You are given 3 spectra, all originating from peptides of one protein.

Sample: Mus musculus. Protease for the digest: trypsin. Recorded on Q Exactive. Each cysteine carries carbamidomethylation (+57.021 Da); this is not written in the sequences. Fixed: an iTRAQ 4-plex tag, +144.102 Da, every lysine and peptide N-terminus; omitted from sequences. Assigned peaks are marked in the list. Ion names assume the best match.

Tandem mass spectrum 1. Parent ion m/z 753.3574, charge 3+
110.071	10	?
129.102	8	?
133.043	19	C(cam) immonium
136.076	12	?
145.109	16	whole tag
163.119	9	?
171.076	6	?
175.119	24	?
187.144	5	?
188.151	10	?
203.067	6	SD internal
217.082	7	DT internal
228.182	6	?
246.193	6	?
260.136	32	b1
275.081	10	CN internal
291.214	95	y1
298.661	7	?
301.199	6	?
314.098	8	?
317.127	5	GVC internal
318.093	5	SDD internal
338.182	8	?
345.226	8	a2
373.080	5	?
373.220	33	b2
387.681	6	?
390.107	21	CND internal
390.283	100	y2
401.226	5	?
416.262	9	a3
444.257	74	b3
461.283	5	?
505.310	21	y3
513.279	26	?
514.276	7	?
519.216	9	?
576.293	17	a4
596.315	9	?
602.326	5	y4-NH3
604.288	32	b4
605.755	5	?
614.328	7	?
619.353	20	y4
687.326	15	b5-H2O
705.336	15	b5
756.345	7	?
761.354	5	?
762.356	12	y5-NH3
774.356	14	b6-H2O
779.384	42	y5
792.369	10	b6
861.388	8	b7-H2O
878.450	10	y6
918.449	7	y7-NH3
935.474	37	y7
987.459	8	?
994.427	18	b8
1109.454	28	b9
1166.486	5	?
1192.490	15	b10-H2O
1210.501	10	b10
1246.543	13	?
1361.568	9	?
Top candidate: DLACTSSDDTIGVCNDVK
Probability: 0.99
Other candidates: none

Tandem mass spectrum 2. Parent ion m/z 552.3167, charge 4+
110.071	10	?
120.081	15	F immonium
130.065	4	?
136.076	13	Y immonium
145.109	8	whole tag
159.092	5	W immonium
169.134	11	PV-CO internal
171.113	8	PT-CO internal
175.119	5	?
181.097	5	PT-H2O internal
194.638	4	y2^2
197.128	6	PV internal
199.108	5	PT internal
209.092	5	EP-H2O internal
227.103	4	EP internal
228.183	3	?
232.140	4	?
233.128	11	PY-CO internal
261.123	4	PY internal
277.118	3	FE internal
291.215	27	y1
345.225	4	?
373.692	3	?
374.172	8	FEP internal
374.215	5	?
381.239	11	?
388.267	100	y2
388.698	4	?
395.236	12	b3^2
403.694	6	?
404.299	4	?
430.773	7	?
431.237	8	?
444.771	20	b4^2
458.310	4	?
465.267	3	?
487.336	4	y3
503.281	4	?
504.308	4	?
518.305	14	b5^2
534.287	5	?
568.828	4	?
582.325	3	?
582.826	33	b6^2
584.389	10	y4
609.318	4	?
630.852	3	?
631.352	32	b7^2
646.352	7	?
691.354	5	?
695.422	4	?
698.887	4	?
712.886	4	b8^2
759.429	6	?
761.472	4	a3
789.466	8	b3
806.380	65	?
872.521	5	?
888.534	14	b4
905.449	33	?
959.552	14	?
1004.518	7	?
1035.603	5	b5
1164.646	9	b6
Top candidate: KWWVFEPYPTPVPK
Probability: 0.99
Other candidates: none

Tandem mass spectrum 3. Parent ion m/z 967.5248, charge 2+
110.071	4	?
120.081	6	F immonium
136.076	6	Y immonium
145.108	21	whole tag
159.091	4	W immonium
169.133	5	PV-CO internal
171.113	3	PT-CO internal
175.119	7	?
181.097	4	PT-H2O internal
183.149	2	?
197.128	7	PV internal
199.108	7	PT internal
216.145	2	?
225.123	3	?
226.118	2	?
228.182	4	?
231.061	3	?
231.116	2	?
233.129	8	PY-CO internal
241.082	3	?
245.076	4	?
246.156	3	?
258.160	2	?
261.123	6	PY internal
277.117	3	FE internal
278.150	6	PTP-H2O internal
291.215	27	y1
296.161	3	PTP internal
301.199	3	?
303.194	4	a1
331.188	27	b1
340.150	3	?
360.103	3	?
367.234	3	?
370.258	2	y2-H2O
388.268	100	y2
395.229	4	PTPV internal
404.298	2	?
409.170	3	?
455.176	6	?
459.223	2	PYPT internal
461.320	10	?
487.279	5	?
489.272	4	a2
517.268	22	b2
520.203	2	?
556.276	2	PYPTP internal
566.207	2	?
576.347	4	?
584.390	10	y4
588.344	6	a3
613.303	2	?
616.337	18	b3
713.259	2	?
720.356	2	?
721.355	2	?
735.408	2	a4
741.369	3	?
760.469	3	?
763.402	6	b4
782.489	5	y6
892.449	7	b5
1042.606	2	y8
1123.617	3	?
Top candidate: WWVFEPYPTPVPK
Probability: 0.99
Other candidates: none

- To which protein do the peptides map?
  Beta-defensin 41 (Defb47, Q30KN1).

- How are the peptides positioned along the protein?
  DLACTSSDDTIGVCNDVK (40-57), KWWVFEPYPTPVPK (62-75), WWVFEPYPTPVPK (63-75).

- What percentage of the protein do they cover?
  The covered part amounts to 32 of 79 residues (41%).